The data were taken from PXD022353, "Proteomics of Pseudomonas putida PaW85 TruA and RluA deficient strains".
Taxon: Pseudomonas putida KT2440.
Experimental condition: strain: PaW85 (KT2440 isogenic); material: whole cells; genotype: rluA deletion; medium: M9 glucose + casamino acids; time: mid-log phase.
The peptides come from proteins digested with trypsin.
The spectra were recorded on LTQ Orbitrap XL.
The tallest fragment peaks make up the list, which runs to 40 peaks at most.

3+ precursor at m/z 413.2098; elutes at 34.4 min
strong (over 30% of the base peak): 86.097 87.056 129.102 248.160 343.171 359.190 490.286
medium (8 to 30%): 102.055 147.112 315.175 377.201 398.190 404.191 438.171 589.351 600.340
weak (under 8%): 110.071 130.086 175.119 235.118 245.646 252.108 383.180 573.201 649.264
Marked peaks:
| m/z | ion |
|---|---|
| 86.097 | imm L/I |
| 87.056 | a1 |
| 102.055 | imm E |
| 110.071 | imm H |
| 129.102 | y1-H2O |
| 130.086 | y1-NH3 |
| 147.112 | y1 |
| 235.118 | PH internal |
| 245.646 | y4 2+ |
| 248.160 | y2 |
| 252.108 | HN internal |
| 359.190 | y3-H2O |
| 377.201 | y3 |
| 438.171 | HNGE internal |
| 490.286 | y4 |
| 589.351 | y5 |
| 649.264 | b6 |
Ranked matches:
#1 NPHNGEVIETK (very strong)
Elemental formula: C52H84N16O19; Theoretical neutral mass: 1236.6099 Da; Error: -1.9 ppm; Share of listed intensity explained: 79%; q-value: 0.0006